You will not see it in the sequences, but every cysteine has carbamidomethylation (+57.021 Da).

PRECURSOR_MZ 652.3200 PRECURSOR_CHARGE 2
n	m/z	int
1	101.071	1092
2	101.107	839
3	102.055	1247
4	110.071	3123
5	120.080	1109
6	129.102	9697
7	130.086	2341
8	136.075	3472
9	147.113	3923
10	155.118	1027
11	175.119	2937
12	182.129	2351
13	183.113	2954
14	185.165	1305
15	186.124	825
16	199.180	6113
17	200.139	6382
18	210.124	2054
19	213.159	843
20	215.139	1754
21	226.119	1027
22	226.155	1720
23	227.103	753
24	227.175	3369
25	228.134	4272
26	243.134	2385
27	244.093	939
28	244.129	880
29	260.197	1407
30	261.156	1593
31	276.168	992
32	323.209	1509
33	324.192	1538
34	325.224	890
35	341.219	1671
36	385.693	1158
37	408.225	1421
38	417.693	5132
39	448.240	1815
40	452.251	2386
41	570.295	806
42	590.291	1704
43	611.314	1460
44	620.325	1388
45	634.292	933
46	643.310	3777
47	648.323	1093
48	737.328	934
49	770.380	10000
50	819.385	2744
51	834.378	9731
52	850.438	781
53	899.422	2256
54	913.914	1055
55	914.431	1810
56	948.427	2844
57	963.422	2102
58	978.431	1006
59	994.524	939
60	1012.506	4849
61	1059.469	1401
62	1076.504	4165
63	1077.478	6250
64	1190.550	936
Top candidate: QVLEPM(+15.99)GEQTR
Confidence in the match: 75%
Also possible: none close
Fragment assignments: 770.380 is y_7-CH4SO, 834.378 is y_7, 200.139 is a_2, 417.693 is y_7++, 1012.506 is y_9-CH4SO, 228.134 is b_2, 1076.504 is y_9, 643.310 is precursor-H2O++, 175.119 is y_1, 452.251 is b_4-H2O, 899.422 is y_8-CH4SO, 963.422 is y_8, 210.124 is b_2-H2O, 590.291 is y_5, 341.219 is b_3, 324.192 is b_3-NH3, 323.209 is b_3-H2O, 620.325 is precursor-CH4SO++, 102.055 is immonium E, 385.693 is y_7-CH4SO++, 101.071 is a_1, 276.168 is y_2, 737.328 is y_6

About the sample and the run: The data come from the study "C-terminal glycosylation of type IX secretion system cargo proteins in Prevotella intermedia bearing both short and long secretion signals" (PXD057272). Sample: Prevotella intermedia ATCC 25611 = DSM 20706. Protease used: trypsin. Acquisition instrument: Orbitrap Fusion Lumos.